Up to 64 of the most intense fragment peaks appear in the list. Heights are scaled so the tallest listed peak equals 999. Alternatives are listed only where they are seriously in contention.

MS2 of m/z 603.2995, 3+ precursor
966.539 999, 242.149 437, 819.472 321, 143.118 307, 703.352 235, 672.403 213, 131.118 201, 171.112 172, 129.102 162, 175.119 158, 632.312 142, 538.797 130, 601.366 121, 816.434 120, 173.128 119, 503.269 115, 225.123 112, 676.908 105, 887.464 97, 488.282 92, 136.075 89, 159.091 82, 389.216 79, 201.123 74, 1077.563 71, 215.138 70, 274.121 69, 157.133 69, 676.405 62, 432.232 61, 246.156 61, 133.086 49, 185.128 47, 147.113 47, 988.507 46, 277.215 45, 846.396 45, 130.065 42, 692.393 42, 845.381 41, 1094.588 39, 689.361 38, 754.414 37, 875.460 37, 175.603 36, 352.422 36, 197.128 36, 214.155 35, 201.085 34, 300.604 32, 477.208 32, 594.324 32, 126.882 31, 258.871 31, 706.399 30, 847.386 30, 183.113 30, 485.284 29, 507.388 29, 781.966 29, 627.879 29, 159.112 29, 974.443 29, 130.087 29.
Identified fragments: y1 at 175.119, y2 at 246.156, y3 at 432.232, y4 at 503.269, y5 at 632.312, y6 at 703.352, y7 at 816.434, y8 at 887.464, y9 at 988.507, b2 at 171.112, b3 at 274.121, b10-H2O at 974.443, a2 at 143.118, Imm-W at 159.091
Match: AVCMLSNTTAIAEAWAR
Probability: 0.99
Modifications: none | Elemental formula: C77H126N22O24S2 | Calculated mass: 1806.8757 Da | Matched intensity: 27% | Measured neutral mass: 1806.877 Da | Order taken from the database: A1-V2, M4-T8

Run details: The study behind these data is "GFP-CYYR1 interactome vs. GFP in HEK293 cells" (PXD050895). Source organism: Homo sapiens. Sample details: strain: HEK293; material: cell lysate; extract: GFP-Trap affinity pull-down. The digesting enzyme was trypsin. Spectra from Q Exactive HF-X, fragmentation method HCD.